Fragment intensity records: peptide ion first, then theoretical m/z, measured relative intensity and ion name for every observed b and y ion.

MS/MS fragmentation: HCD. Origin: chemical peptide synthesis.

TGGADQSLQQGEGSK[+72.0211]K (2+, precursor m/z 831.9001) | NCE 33
mz[677.346]=100 "y6"
mz[1133.580]=92 "y10"
mz[216.098]=67 "b3"
mz[491.282]=65 "y4"
mz[1046.548]=54 "y9"
mz[933.464]=49 "y8"
mz[805.405]=42 "y7"
mz[402.162]=39 "b5"
mz[347.229]=34 "y2"
mz[1376.665]=28 "y12"
mz[159.076]=23 "b2"
mz[287.135]=22 "b4"
mz[620.325]=20 "y5"
mz[434.261]=19 "y3"
mz[1261.638]=19 "y11"
mz[147.113]=14 "y1"
mz[530.221]=11 "b6"
mz[617.253]=10 "b7"
mz[730.337]=7 "b8"
mz[758.847]=5 "b15(2+)"
mz[858.395]=5 "b9"
mz[986.454]=4 "b10"
mz[1447.702]=3 "y13"
mz[1516.687]=3 "b15"
mz[1504.724]=2 "y14"
mz[631.323]=2 "y11(2+)"

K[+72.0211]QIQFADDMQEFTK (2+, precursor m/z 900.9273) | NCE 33
mz[329.182]=100 "b2"
mz[1231.530]=32 "y10"
mz[442.266]=32 "b3"
mz[147.113]=25 "y1"
mz[1472.673]=25 "y12"
mz[1084.462]=23 "y9"
mz[1359.589]=14 "y11"
mz[783.371]=13 "y6"
mz[395.229]=13 "y3"
mz[1013.424]=13 "y8"
mz[652.330]=12 "y5"
mz[898.398]=11 "y7"
mz[524.271]=11 "y4"
mz[248.160]=7 "y2"
mz[570.325]=6 "b4"

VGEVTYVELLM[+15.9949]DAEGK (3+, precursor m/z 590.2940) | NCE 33
mz[666.276]=100 "y6"
mz[779.360]=90 "y7"
mz[519.241]=61 "y5"
mz[286.140]=57 "b3"
mz[892.444]=39 "y8"
mz[204.134]=37 "y2"
mz[1021.487]=36 "y9"
mz[147.113]=32 "y1"
mz[404.214]=28 "y4"
mz[649.319]=25 "b6"
mz[157.097]=24 "b2"
mz[333.177]=20 "y3"
mz[877.430]=16 "b8"
mz[1120.555]=13 "y10"
mz[748.388]=12 "b7"
mz[486.256]=12 "b5"
mz[1283.619]=11 "y11"
mz[385.208]=7 "b4"

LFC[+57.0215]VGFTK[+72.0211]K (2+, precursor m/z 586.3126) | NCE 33
mz[652.366]=100 "y5"
mz[751.435]=55 "y6"
mz[347.229]=40 "y2"
mz[448.277]=37 "y3"
mz[261.160]=26 "b2"
mz[147.113]=16 "y1"
mz[595.345]=14 "y4"
mz[298.176]=2 "y4(2+)"

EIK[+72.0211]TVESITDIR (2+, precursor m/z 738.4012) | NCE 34
mz[1033.552]=100 "y9"
mz[288.203]=71 "y2"
mz[833.436]=67 "y7"
mz[932.505]=52 "y8"
mz[704.394]=34 "y6"
mz[1233.668]=26 "y10"
mz[175.119]=19 "y1"
mz[443.250]=12 "b3"
mz[504.278]=11 "y4"
mz[617.362]=8 "y5"
mz[403.230]=5 "y3"
mz[243.134]=4 "b2"
mz[544.298]=2 "b4"
mz[859.441]=1 "b7"

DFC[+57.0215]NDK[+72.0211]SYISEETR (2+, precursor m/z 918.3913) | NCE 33
mz[984.463]=100 "y8"
mz[621.284]=97 "y5"
mz[734.368]=48 "y6"
mz[897.431]=45 "y7"
mz[1184.579]=41 "y9"
mz[276.167]=36 "y2"
mz[1413.649]=32 "y11"
mz[1299.606]=28 "y10"
mz[405.209]=20 "y3"
mz[534.252]=16 "y4"
mz[175.119]=15 "y1"
mz[263.103]=13 "b2"

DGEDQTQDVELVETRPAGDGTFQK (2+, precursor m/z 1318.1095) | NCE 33
mz[580.309]=100 "y5"
mz[1306.639]=97 "y12"
mz[1177.596]=72 "y11"
mz[1518.791]=51 "y14"
mz[920.447]=48 "y9"
mz[417.125]=44 "b4"
mz[1405.707]=31 "y13"
mz[302.098]=29 "b3"
mz[422.240]=27 "y3"
mz[275.171]=25 "y2"